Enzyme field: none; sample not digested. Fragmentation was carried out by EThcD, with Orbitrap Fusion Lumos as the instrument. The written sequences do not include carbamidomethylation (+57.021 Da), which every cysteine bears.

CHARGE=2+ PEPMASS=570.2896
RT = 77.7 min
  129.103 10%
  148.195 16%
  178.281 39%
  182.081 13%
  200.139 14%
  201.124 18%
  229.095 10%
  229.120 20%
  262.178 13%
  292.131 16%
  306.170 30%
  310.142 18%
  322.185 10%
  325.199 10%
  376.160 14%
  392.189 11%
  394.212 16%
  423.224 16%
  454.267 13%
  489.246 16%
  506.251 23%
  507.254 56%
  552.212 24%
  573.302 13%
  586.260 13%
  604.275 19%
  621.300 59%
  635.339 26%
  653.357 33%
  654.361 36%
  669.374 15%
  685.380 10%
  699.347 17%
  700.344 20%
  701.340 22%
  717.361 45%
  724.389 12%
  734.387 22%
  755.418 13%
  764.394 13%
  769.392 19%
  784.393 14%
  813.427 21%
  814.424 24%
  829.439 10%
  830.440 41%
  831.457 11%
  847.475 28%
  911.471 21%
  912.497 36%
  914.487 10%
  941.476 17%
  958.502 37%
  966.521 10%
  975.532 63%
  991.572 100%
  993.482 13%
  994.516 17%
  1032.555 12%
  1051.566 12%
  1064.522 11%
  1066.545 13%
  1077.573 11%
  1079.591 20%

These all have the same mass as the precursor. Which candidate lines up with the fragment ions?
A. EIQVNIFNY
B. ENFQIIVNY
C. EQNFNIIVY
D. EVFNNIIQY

Choice D (EVFNNIIQY). Ion types: b, y, c and z; matched: 5 for A, 4 for B, 4 for C and 16 for D.

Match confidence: firm
Peak annotations: 182.081 -> y1+, 310.142 -> y2+, 423.224 -> y3+, 764.394 -> y6+, 911.471 -> y7+, 994.516 -> z8+, 229.120 -> b2+, 604.275 -> b5+, 717.361 -> b6+, 830.440 -> b7+, 958.502 -> b8+, 507.254 -> c4+, 621.300 -> c5+, 734.387 -> c6+, 847.475 -> c7+, 975.532 -> c8+, 292.131 -> y2-H2O+, 635.339 -> z5+H+, 586.260 -> b5-H2O+, 699.347 -> b6-H2O+, 700.344 -> b6-NH3+, 813.427 -> b7-NH3+, 941.476 -> b8-NH3+, 506.251 -> c4-H+, 201.124 -> a2+, 229.095 -> int NN, 489.246 -> int FNNI